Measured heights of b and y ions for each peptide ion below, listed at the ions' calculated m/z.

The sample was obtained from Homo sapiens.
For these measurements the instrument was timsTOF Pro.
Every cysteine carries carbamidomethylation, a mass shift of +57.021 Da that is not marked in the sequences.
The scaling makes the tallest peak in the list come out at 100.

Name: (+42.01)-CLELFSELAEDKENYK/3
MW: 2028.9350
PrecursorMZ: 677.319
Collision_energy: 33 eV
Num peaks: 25
310.18 34 y2
316.13 60 b2
398.70 50 y6^2
424.22 93 y3
445.18 94 b3
498.74 48 y8^2
553.26 18 y4
555.28 70 y9^2
558.26 56 b4
619.80 87 y10^2
663.31 80 y11^2
681.36 33 y5
705.33 34 b5
736.85 100 y12^2
792.36 63 b6
793.39 47 y13^2
796.38 27 y6
857.91 94 y14^2
914.45 50 y15^2
921.40 36 b7
925.43 37 y7
996.46 51 y8
1034.49 22 b8
1109.55 8 y9
1325.62 38 y11

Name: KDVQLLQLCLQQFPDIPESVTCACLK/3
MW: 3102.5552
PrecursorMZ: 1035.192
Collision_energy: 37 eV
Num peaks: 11
491.26 71 y4
584.34 10 b5
697.42 37 b6
734.40 61 b12^2
745.35 100 y13^2
913.98 41 b15^2
938.44 54 y8
970.52 40 b16^2
1083.57 75 b18^2
1164.54 33 y10
1342.67 18 b23^2

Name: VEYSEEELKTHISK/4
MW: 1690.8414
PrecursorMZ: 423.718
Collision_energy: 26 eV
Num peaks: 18
229.12 84 b2
234.14 33 y2
242.65 73 y4^2
347.23 37 y3
413.76 52 y7^2
478.28 43 y8^2
484.29 43 y4
542.80 27 y9^2
585.34 100 y5
607.32 40 y10^2
650.84 55 y11^2
673.32 23 b11^2
713.43 42 y6
732.37 42 y12^2
773.38 7 b13^2
826.51 14 y7
955.56 15 y8
1084.60 30 y9

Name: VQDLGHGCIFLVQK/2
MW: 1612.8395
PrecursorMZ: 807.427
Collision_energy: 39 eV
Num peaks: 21
228.13 70 b2
275.17 54 y2
343.16 93 b3
374.24 100 y3
456.25 53 b4
487.32 46 y4
513.27 56 b5
634.39 79 y5
650.33 57 b6
707.35 61 b7
747.48 14 y6
867.38 59 b8
907.51 64 y7
964.53 64 y8
980.46 24 b9
1101.59 47 y9
1127.53 47 b10
1158.61 38 y10
1240.61 62 b11
1271.69 43 y11
1339.68 22 b12

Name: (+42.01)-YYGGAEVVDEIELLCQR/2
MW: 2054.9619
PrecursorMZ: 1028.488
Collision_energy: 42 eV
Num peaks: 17
426.17 55 b3
463.21 98 y3
483.19 64 b4
554.22 33 b5
576.29 100 y4
683.27 90 b6
689.38 53 y5
782.34 62 b7
818.42 91 y6
881.40 30 b8
931.50 51 y7
996.43 51 b9
1060.55 40 y8
1175.57 26 y9
1274.64 45 y10
1367.60 28 b12
1373.71 63 y11

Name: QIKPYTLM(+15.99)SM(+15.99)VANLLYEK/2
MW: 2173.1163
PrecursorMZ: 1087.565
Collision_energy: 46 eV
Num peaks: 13
276.16 95 y2
370.24 51 b3
439.22 82 y3
467.30 72 b4
552.30 97 y4
665.39 42 y5
731.41 71 b6
779.43 94 y6
850.47 42 y7
949.54 20 y8
1078.56 100 b9
1330.64 17 y11
1443.72 66 y12

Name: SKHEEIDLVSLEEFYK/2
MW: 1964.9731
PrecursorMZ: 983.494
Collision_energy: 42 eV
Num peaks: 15
310.18 31 y2
482.24 100 b4
586.29 62 y4
611.28 64 b5
715.33 64 y5
724.36 57 b6
839.39 79 b7
915.45 57 y7
952.47 55 b8
1014.51 60 y8
1051.54 61 b9
1127.60 75 y9
1251.66 78 b11
1355.71 30 y11
1484.75 68 y12

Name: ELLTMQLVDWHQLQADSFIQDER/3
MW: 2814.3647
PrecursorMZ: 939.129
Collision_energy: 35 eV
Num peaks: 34
243.13 73 b2
356.22 46 b3
457.27 71 b4
547.25 40 y4
588.31 86 b5
604.78 48 y10^2
660.33 42 y5
661.32 30 y11^2
716.36 21 b6
793.88 39 y13^2
804.42 35 b13^2
807.40 32 y6
829.45 32 b7
868.45 39 b14^2
886.92 42 y14^2
894.43 51 y7
903.96 34 b15^2
928.52 38 b8
944.43 33 y15^2
961.48 19 b16^2
993.97 42 y16^2
1004.99 75 b17^2
1009.46 18 y8
1043.54 34 b9
1050.51 82 y17^2
1080.50 25 y9
1114.54 100 y18^2
1180.06 47 y19^2
1199.10 59 b20^2
1208.55 30 y10
1230.58 96 y20^2
1256.61 24 b21^2
1287.13 77 y21^2
1321.64 20 y11

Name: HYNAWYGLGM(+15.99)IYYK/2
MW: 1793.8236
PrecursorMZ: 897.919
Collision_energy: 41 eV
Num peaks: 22
301.13 100 b2
310.18 33 y2
415.17 37 b3
473.24 52 y3
486.21 60 b4
586.32 42 y4
672.29 68 b5
733.36 72 y5
790.38 44 y6
835.35 46 b6
892.37 20 b7
903.46 47 y7
960.49 20 y8
1005.46 50 b8
1062.48 11 b9
1123.55 64 y9
1209.51 47 b10
1309.63 58 y10
1322.60 21 b11
1380.67 8 y11
1485.66 9 b12
1494.71 43 y12

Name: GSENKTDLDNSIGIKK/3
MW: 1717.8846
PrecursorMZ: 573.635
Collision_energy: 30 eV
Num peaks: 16
275.21 45 y2
366.66 51 b7^2
380.24 46 y7^2
388.29 21 y3
445.31 16 y4
537.74 51 b10^2
558.40 100 y5
617.29 39 b6
645.43 32 y6
723.40 73 y13^2
732.32 52 b7
759.47 51 y7
845.40 19 b8
874.50 24 y8
1074.47 16 b10
1203.66 33 y11

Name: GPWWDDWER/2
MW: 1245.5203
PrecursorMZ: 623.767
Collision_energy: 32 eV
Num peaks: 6
490.24 44 y3
605.27 100 y4
720.29 78 y5
906.37 89 y6
943.37 21 b7
1092.45 70 y7

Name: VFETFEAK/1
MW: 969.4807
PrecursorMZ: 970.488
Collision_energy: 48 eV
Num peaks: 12
218.15 38 y2
247.14 20 b2
347.19 40 y3
376.19 39 b3
477.23 25 b4
494.26 26 y4
595.31 32 y5
624.30 32 b5
724.35 86 y6
753.35 100 b6
824.38 42 b7
871.42 6 y7